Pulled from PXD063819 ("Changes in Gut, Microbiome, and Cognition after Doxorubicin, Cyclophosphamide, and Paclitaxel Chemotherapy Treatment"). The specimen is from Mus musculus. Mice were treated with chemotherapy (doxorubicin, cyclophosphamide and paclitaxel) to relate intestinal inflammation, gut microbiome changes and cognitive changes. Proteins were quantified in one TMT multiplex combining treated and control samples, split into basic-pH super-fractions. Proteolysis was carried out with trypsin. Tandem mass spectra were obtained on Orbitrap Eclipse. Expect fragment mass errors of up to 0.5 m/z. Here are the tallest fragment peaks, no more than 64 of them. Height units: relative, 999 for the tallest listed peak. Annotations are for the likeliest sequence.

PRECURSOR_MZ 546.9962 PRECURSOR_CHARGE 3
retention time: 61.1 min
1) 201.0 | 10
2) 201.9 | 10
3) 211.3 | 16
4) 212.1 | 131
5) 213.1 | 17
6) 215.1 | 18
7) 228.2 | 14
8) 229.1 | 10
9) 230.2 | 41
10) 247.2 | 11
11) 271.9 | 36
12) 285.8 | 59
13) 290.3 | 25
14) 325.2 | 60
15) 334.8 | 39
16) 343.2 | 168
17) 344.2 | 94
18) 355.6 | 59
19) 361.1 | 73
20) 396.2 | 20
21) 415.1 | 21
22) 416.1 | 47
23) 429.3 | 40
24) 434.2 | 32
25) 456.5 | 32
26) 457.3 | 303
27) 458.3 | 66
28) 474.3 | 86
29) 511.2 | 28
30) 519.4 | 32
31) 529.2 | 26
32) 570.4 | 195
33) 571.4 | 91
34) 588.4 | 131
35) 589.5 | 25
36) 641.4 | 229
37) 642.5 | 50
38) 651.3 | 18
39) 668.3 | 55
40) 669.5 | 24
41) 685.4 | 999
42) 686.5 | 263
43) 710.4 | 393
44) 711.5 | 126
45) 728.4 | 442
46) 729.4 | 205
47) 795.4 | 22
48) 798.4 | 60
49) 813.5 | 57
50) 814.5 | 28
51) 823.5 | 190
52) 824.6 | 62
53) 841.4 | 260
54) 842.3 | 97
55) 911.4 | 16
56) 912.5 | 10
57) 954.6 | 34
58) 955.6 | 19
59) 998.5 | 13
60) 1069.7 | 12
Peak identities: y2+ 290.3, y6++ 343.2, y3+ 361.1, a2+ 429.3, y8++ 456.5, b2+ 457.3, b2+ isotope 458.3, y4+ 474.3, b3+ 570.4, b3+ isotope 571.4, y5+ 588.4, y5+ isotope 589.5, b4+ 641.4, b4+ isotope 642.5, y6-NH3+ 668.3, y6-NH3+ isotope 669.5, y6+ 685.4, y6+ isotope 686.5, b5-H2O+ 710.4, b5-H2O+ isotope 711.5, b5+ 728.4, b5+ isotope 729.4, y7+ 798.4, b6-H2O+ 823.5, b6-H2O+ isotope 824.6, b6+ 841.4, b6+ isotope 842.3, b7+ 954.6, b7+ isotope 955.6, y9+ 998.5
Proposed peptide: (tmt)-NLIASLIPNIADR - 0.99
Modified residues: a TMT 6/10/11-plex tag on the N-terminus | Chemical formula: C70[13C]4H128N19[15N]O21 | Precursor error: +0.0 ppm | Explained intensity: 83% | Cleavages seen: 10 of 12 | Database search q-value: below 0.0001 | Species: Mus musculus | Stretches of unproven order: N1-L2, D12-R13